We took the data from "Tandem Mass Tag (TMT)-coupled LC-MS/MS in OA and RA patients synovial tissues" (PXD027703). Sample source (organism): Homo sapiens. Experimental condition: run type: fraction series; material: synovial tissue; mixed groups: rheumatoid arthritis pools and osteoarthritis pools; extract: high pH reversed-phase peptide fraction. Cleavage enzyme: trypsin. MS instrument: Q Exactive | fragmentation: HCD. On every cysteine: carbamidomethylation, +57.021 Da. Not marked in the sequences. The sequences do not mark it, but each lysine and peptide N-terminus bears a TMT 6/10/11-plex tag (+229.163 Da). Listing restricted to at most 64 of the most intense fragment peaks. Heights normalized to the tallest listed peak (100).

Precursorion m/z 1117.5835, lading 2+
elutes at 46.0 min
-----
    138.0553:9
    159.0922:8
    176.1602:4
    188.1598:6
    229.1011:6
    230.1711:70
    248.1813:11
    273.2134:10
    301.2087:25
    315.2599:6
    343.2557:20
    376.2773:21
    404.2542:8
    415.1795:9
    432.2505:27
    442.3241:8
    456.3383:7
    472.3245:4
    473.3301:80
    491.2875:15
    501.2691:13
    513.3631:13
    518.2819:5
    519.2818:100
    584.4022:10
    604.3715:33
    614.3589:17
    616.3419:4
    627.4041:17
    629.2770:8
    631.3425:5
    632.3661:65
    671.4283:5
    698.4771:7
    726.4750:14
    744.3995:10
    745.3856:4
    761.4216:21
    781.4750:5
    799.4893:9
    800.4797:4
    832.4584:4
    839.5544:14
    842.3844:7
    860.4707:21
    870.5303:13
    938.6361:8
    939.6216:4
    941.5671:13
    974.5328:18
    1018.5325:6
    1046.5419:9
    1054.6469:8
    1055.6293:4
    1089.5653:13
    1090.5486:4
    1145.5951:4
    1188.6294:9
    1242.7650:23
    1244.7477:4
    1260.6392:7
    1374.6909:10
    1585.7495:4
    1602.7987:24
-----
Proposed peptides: {"AMSIPMWVDNVQCPK": "very strong, 99%"}
Elemental formula: C93[13C]8H162N22[15N]2O26S3
Calculated mass: 2233.1463 Da
Matched intensity: 67%
Cleavages seen: 11 of 14
Protein's organism: Homo sapiens
Order taken from the database: P5-W7, Q12-C13
Fragment ions:
mz,ion
159.0922,imm(W)
229.1011,int. PM
230.1711,cleaved tag
273.2134,a1
301.2087,b1
376.2773,y1
404.2542,a2
415.1795,int. PMW
432.2505,b2
473.3301,y2
491.2875,a3
501.2691,b3-H2O
519.2818,b3
604.3715,a4
614.3589,b4-H2O
629.2770,int. PMWVD
632.3661,b4
744.3995,y4-NH3
761.4216,y4
974.5328,y6
1046.5419,b7
1089.5653,y7
1188.6294,y8
1260.6392,b9
1374.6909,b10
1602.7987,y11